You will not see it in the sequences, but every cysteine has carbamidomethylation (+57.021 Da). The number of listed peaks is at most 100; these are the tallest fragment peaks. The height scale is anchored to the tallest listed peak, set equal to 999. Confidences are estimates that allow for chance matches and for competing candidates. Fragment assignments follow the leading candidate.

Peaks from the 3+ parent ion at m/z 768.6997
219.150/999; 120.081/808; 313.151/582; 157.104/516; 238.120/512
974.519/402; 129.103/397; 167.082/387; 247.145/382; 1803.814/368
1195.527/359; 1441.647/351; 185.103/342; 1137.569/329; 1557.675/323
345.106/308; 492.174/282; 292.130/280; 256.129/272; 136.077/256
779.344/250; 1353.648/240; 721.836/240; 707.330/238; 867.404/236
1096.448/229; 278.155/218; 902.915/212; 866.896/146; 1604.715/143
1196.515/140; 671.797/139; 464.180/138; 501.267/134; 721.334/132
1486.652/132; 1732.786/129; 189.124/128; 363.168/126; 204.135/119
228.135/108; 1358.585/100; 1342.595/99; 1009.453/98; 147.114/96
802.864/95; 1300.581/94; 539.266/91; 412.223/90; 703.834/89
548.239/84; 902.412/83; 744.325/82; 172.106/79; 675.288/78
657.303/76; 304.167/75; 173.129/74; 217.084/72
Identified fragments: y2 +VA at 189.124 | y6 at 501.267 | b2 +FV at 247.145 | b3 +G at 304.167 | b5 +ED at 548.239 | b12 at 1342.595 | b12^2 at 671.797 | b13 +V at 1441.647 | b13^2 at 721.334 | b14 +Y at 1604.715 | b14^2 at 802.864 | b15 +Q at 1732.786 | b15^2 at 866.896 | b16 +A at 1803.814 | b16^2 at 902.412 | y3-H2O at 228.135 | b11-H2O at 1195.527 | b11-NH3 at 1196.515 | a2 at 219.150 | internal APS-H2O at 238.120 | internal APS at 256.129 | internal PSAG at 313.151 | internal YQA at 363.168 | internal PSAGV at 412.223 | F immonium at 120.081 | Y immonium at 136.077 | b15^2 isotope at 867.404
Top hit: FVGEDGQTIEHEVYQAPSAGVA (90%)
Mods: none
Chemical formula: C101H150N26O36
Monoisotopic mass: 2303.0706 Da
Precursor mass error: +2.9 ppm
Bond coverage: 9 of 21
From protein: Isocitrate dehydrogenase [NADP] (BruAb1_1204, Q57CU2)
Residues: 156-177
Species: Brucella abortus
Peptide ends: one end was not made by the enzyme
Residues the ladder does not order: F1-V2, E4-D5, G6-E12, P17-G20, V21-A22

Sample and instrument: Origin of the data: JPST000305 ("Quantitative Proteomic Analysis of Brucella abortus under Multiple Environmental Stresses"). The biological material was derived from Brucella abortus. The sample: strain: 104-M; material: cells. For digestion, trypsin was used. The spectra were recorded on Q Exactive.